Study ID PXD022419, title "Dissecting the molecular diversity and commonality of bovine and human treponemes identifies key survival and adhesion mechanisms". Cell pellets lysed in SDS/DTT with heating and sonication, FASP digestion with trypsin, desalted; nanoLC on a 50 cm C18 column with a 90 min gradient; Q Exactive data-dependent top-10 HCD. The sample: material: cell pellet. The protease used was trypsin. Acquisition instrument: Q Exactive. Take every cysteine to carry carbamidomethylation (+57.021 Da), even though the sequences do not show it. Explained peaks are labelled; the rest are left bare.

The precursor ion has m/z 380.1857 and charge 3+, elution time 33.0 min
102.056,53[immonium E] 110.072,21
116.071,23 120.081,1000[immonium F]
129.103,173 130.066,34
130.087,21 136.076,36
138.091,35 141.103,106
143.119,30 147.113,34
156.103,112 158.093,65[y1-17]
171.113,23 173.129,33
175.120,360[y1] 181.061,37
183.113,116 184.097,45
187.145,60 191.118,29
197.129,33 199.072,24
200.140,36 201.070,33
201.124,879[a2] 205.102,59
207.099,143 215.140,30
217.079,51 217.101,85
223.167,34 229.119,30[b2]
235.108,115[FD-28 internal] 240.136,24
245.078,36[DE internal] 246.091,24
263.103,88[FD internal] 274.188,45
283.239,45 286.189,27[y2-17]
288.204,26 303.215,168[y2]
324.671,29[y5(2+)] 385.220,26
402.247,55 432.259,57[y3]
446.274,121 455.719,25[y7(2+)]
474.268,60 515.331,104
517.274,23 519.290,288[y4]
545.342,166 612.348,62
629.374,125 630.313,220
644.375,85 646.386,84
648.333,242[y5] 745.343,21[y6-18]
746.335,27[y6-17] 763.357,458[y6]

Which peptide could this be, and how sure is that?
DLFDESEKR
Est. probability: 99%
Next best: none

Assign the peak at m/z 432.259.
Ion: y3. m/z: 432.259. Corresponds to the last 3 residues (EKR), charge 1+.

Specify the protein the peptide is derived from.
BAAT/Acyl-CoA thioester hydrolase C-terminal domain-containing protein (HMPREF9195_00584, A0AA87TFS4, Treponema medium), residues 185 to 193.

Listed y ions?
y1, y2, y3, y4, y5, y6 and y7.

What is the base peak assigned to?
For m/z 120.081, the assignment is immonium F: the immonium ion of phenylalanine.